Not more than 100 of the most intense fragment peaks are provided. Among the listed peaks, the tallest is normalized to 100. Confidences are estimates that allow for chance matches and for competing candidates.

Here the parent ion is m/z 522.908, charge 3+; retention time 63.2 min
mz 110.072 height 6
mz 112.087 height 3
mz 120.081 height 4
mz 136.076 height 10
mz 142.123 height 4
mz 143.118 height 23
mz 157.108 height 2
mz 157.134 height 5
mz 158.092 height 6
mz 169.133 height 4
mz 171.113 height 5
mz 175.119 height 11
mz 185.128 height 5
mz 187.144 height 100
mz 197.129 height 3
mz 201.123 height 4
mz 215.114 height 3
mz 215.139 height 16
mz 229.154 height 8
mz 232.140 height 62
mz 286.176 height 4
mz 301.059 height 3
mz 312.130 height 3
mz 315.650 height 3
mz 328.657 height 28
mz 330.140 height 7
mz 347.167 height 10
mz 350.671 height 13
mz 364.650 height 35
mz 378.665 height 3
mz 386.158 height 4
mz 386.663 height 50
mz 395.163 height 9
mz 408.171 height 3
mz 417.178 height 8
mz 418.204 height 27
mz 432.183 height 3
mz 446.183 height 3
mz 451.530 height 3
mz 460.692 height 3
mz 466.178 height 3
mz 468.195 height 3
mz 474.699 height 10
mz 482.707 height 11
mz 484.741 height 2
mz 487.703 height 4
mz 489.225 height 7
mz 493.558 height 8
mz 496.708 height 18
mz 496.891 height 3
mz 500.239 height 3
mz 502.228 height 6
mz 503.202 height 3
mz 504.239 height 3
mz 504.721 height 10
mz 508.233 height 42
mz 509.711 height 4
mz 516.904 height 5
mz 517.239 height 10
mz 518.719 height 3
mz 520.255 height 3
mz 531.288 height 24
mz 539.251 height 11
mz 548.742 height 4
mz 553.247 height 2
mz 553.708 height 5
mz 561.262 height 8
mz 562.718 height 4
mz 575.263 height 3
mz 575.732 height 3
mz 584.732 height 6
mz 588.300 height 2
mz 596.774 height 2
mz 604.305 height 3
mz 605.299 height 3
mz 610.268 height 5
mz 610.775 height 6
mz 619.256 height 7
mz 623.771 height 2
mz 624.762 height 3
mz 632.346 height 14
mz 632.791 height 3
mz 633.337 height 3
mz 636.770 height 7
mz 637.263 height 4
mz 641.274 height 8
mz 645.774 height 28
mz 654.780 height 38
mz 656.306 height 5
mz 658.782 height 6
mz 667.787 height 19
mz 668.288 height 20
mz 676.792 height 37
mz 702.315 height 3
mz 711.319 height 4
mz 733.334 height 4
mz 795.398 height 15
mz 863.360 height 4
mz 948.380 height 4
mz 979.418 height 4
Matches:
#1 TIALYGDYTLADGR, carrying a calcium ion in place of two protons (+37.947 Da) at an undetermined site - fairly high
From protein: Outer membrane porin (Pden_2763, A1B5Q3) | Position in protein: 304-317 | Precursor neutral mass: 1565.702 Da
Ion assignments:
mz,ion
112.087,imm(R-NH3)
136.076,imm(Y)
157.108,y1-H2O
157.134,int(IA-CO)
158.092,y1-NH3
175.119,y1
185.128,int(IA)
187.144,a2
197.129,b2-H2O
215.114,y2-NH3
215.139,b2
232.140,y2
286.176,b3
330.140,y3-NH3
347.167,y3
418.204,y4
451.530,y12(3+)
466.178,y8-NH3(2+)
489.225,y13(3+)
503.202,y9(2+)
516.904,prec-H2O(3+)
531.288,y5
575.732,y10-H2O(2+)
584.732,y10(2+)
641.274,y11(2+)
667.787,y12-H2O(2+)
668.288,y12-H2O(2+) iso1
676.792,y12(2+)
733.334,y13(2+)
795.398,y7
948.380,y8

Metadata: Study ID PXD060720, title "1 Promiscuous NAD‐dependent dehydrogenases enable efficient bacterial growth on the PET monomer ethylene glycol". Sample species: Paracoccus denitrificans SD1. Digestion was done with trypsin. Mass spectrometer Orbitrap Exploris 480, fragmentation HCD.